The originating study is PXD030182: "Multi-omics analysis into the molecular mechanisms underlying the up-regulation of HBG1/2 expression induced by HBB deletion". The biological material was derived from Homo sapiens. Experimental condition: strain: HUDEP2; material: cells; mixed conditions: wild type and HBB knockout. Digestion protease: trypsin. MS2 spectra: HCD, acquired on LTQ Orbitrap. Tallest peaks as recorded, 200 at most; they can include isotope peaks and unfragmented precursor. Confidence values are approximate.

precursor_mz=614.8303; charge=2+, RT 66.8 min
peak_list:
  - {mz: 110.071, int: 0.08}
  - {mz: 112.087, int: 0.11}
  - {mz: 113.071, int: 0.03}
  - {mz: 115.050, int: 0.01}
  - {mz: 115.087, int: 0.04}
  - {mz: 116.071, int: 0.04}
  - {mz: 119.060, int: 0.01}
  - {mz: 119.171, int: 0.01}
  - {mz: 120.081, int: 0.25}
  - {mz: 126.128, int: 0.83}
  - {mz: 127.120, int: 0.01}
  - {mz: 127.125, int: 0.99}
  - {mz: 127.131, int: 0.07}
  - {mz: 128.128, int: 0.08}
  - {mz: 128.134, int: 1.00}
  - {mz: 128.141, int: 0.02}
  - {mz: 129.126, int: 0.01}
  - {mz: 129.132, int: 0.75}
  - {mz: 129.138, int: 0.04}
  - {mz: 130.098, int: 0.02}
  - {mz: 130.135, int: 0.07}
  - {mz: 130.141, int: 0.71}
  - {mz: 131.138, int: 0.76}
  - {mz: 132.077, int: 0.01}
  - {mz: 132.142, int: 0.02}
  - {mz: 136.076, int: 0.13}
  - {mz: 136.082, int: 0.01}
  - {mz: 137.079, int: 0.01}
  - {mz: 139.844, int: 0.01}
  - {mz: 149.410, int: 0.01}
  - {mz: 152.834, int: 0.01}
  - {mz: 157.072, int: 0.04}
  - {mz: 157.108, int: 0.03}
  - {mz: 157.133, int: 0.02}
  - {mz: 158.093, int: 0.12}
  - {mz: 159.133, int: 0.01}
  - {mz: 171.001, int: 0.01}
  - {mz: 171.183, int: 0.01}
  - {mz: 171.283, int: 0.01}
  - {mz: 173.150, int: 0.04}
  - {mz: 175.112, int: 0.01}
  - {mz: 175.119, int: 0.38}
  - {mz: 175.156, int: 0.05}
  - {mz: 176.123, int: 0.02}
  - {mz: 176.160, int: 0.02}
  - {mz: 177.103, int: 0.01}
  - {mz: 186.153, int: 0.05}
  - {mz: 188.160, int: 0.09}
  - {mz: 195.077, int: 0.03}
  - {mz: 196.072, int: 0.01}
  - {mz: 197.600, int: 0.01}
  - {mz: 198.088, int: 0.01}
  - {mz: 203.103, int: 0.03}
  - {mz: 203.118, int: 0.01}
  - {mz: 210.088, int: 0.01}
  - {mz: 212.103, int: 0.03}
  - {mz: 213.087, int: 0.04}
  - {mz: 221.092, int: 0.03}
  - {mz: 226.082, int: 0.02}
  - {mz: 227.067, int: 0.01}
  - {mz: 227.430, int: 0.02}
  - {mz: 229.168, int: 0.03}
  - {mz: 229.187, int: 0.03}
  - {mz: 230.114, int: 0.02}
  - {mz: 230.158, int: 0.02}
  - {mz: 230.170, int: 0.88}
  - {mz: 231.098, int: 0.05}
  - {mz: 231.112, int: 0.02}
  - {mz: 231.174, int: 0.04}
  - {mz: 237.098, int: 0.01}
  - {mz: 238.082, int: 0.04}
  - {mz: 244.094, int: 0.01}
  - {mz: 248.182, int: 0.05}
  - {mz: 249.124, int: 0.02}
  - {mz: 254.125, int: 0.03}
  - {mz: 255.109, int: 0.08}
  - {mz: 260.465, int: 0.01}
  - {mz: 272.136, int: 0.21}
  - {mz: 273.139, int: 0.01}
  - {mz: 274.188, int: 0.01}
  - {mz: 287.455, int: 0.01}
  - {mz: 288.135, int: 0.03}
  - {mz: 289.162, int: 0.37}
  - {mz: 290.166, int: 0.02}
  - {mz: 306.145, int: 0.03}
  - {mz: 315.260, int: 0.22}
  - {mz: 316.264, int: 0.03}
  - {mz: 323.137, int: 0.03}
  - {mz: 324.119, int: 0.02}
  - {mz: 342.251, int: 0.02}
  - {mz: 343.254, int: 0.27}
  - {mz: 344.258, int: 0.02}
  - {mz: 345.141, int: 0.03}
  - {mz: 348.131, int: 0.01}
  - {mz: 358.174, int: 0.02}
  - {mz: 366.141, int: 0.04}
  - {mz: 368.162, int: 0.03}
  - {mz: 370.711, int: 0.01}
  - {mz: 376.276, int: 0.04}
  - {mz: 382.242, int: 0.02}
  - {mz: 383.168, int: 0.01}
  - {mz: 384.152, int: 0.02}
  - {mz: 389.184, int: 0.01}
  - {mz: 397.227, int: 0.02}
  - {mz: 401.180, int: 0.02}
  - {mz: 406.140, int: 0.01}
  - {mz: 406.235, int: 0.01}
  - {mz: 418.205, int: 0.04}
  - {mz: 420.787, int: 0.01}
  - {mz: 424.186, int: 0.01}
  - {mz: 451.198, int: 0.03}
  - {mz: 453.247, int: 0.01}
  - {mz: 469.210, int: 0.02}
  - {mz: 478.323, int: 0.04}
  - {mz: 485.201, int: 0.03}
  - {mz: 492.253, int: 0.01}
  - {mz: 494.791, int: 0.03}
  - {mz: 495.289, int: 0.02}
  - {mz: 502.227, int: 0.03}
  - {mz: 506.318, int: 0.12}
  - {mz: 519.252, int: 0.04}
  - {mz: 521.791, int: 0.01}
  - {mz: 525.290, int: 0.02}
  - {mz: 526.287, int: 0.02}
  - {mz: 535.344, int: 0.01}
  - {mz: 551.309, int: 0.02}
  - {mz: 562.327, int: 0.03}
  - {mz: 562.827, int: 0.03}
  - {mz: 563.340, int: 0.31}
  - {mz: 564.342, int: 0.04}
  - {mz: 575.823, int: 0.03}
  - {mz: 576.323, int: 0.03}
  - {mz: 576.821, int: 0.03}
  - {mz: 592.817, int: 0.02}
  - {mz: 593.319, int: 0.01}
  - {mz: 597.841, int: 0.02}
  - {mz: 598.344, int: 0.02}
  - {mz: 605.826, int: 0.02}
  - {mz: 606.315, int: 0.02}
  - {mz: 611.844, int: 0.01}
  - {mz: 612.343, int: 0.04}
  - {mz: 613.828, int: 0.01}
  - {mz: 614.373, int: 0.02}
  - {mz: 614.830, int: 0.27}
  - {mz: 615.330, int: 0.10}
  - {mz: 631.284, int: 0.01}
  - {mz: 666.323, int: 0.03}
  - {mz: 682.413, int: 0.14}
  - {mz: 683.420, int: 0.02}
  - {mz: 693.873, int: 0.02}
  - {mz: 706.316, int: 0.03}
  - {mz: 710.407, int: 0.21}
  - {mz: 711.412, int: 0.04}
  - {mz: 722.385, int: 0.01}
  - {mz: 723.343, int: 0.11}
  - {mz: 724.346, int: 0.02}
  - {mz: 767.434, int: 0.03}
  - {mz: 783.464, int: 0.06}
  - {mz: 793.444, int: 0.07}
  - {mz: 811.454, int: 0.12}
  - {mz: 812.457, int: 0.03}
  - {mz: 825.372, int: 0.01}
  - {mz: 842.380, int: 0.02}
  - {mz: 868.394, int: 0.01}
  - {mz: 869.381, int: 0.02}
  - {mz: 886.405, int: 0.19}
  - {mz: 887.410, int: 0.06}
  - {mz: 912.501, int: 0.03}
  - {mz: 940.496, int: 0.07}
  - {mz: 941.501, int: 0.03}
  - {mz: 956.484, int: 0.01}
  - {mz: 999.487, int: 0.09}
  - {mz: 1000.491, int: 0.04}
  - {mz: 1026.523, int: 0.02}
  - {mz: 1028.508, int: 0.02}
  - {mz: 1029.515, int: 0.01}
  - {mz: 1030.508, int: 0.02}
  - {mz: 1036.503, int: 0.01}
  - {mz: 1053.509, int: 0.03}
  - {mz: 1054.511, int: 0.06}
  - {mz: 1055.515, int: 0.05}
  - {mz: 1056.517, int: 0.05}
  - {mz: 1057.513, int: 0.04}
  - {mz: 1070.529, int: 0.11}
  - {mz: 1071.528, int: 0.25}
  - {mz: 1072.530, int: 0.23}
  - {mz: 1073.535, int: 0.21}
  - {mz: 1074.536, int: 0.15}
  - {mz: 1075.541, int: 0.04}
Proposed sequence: [+229.1629]-LYGFTENR
Confidence: confident, 99%
Mods: a TMT 6/10/11-plex tag on the N-terminus
Calculated monoisotopic mass: 1227.6451 Da
Explained intensity: 76%
Protein match: Large ribosomal subunit protein mL44 (MRPL44, Q9H9J2)
Species: Homo sapiens
Precursor neutral mass: 1227.646 Da
What each peak is: 112.087 [imm R-NH3], 120.081 [imm F], 126.128 [reporter ion], 127.120 [reporter ion], 127.125 [reporter ion], 127.131 [reporter ion], 128.128 [reporter ion], 128.134 [reporter ion], 128.141 [reporter ion], 129.126 [reporter ion], 129.132 [reporter ion], 129.138 [reporter ion], 130.135 [reporter ion], 130.141 [reporter ion], 131.138 [reporter ion], 132.142 [reporter ion isotope], 136.076 [imm Y], 137.079 [imm Y isotope], 157.108 [y1-H2O], 158.093 [y1-NH3], 175.119 [y1], 176.123 [y1 isotope], 203.103 [internal-TE-CO], 213.087 [internal-TE-H2O], 221.092 [internal-YG], 226.082 [internal-EN-H2O], 230.170 [tag ion], 231.098 [internal-TE], 231.112 [internal-FT-H2O], 231.174 [tag ion isotope], 244.094 [internal-EN], 249.124 [internal-FT], 272.136 [y2-NH3], 273.139 [y2-NH3 isotope], 288.135 [internal-GFT-H2O], 289.162 [y2], 290.166 [y2 isotope], 306.145 [internal-GFT], 315.260 [a1], 316.264 [a1 isotope], 343.254 [b1], 344.258 [b1 isotope], 345.141 [internal-TEN], 368.162 [internal-YGF], 401.180 [y3-NH3], 418.205 [y3], 469.210 [internal-YGFT], 478.323 [a2], 502.227 [y4-NH3], 506.318 [b2], 519.252 [y4], 535.344 [a3], 563.340 [b3], 564.342 [b3 isotope], 605.826 [p-H2O++], 606.315 [p-NH3++], 614.830 [p++], 615.330 [p++ isotope], 666.323 [y5], 682.413 [a4], 683.420 [a4 isotope], 706.316 [y6-NH3], 710.407 [b4], 711.412 [b4 isotope], 723.343 [y6], 724.346 [y6 isotope], 783.464 [a5], 793.444 [b5-H2O], 811.454 [b5], 812.457 [b5 isotope], 868.394 [y7-H2O], 869.381 [y7-NH3], 886.405 [y7], 887.410 [y7 isotope], 912.501 [a6], 940.496 [b6], 941.501 [b6 isotope]